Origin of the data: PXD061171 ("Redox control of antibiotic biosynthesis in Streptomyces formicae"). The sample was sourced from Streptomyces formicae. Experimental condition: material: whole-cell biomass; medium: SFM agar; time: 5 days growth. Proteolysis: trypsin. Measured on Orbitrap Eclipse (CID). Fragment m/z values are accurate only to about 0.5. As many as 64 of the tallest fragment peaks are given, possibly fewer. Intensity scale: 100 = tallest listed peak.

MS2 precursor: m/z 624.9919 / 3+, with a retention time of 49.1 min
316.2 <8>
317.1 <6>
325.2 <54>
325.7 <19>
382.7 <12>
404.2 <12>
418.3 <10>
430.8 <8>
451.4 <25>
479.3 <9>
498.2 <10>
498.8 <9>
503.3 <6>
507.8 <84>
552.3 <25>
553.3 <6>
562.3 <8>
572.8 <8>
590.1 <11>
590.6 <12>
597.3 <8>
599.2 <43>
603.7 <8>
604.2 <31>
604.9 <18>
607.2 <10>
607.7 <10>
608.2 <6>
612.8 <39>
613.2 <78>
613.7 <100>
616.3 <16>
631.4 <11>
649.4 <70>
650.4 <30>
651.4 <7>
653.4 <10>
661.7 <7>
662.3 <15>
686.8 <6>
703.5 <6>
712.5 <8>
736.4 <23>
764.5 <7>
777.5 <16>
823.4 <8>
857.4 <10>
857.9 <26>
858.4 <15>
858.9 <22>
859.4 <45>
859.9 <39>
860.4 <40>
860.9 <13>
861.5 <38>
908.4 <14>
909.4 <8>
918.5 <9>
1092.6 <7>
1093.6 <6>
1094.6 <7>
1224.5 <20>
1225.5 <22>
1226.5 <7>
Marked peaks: {"451.4": "y1 +K[TMTpro]", "552.3": "y2 +T", "649.4": "y3 +P", "325.2": "y3²⁺", "764.5": "y4 +D", "382.7": "y4²⁺", "418.3": "b1 +[TMTpro]-L", "908.4": "b5", "498.2": "b6²⁺ +S", "1224.5": "b8 +ND", "613.2": "b8²⁺", "631.4": "y3-H2O", "430.8": "y5-H2O²⁺", "1092.6": "b7-NH3", "603.7": "b8-H2O²⁺", "553.3": "y2 isotope", "650.4": "y3 isotope", "909.4": "b5 isotope"}
Putative IDs: {"[TMTpro]-LSDC[Carbamidomethyl]QSNDPTK[TMTpro]": "99%"}
Mods: a TMTpro tag on the N-terminus, carbamidomethylation on C4 and a TMTpro tag on K11
Monoisotopic mass: 1871.9544 Da
Precursor mass error: -0.3 ppm
Observed mass: 1871.954 Da
Order taken from the database: S2-Q5